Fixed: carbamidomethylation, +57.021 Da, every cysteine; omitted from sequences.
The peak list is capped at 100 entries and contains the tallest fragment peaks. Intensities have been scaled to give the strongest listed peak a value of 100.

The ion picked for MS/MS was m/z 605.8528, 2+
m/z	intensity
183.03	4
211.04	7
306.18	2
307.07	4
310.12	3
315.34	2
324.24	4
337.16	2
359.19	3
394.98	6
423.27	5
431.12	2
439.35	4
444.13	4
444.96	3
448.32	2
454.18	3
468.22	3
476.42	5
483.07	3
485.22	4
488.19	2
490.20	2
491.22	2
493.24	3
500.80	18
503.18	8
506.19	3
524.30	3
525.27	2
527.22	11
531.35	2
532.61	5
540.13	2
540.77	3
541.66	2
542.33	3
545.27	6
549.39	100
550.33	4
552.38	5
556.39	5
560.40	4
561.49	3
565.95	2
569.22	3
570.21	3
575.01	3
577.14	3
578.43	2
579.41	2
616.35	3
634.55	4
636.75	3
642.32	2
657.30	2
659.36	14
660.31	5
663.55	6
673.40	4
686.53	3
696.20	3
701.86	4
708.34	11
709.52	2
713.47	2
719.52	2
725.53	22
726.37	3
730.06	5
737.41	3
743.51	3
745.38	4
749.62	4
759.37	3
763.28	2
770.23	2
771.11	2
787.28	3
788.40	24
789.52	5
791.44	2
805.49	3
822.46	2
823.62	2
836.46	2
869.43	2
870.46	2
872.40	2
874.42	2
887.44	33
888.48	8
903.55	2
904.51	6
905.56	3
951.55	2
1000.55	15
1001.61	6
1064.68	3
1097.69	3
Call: LPIVERPVCK
Reliability: 70%
Next best: LPLVERPVCK (prob. 25%)
Mass alone cannot separate the I and L versions.
What each peak is for the leading candidate: 307.07 -> y2; 503.18 -> y4; 659.36 -> y5; 788.40 -> y6; 887.44 -> y7; 1000.55 -> y8; 500.80 -> y8^2; 549.39 -> y9^2; 211.04 -> b2; 324.24 -> b3; 423.27 -> b4; 552.38 -> b5; 708.34 -> b6; 805.49 -> b7; 904.51 -> b8; 1064.68 -> b9; 485.22 -> y4-H2O; 869.43 -> y7-H2O; 306.18 -> b3-H2O; 183.03 -> a2; 660.31 -> y5 13C; 709.52 -> b6 13C; 789.52 -> y6 13C; 888.48 -> y7 13C; 905.56 -> b8 13C; 1001.61 -> y8 13C

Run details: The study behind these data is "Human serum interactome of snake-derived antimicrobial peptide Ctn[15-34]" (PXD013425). Source organism: Homo sapiens. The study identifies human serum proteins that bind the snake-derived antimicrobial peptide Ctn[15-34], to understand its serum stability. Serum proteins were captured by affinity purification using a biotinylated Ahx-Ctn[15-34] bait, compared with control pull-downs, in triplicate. Proteins were digested with trypsin. Note that the data were acquired on LTQ Orbitrap Velos with CID fragmentation. MS2 resolution: low (0.5 m/z tolerance).